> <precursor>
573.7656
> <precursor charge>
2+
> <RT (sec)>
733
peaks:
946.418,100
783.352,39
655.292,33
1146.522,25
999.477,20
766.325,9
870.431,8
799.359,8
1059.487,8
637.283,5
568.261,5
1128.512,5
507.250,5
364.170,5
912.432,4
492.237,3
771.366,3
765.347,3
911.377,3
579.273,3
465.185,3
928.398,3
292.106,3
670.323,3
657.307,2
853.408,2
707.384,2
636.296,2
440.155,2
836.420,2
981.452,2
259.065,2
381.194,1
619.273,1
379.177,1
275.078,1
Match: SLYQSKYEE
Posterior probability: 99%
Elemental formula: C51H75N11O19; Precursor error: -6.5 ppm; Intensity explained: 83%; Cleavages seen: 8 of 8; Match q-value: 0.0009; Species: Homo sapiens; Precursor neutral mass: 1145.517 Da
Identified fragments: 568.261 (y(4)); 655.292 (y(5)); 783.352 (y(6)); 946.418 (y(7)); 1059.487 (y(8)); 492.237 (b(4)); 579.273 (b(5)); 707.384 (b(6)); 870.431 (b(7)); 999.477 (b(8)); 637.283 (y(5)-18); 765.347 (y(6)-18); 766.325 (y(6)-17); 928.398 (y(7)-18); 853.408 (b(7)-17); 981.452 (b(8)-18); 1146.522 (precursor)

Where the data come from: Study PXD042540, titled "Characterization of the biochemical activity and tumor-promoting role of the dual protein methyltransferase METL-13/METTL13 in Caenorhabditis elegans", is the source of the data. Species: Caenorhabditis elegans. The digesting enzyme was Glu-C.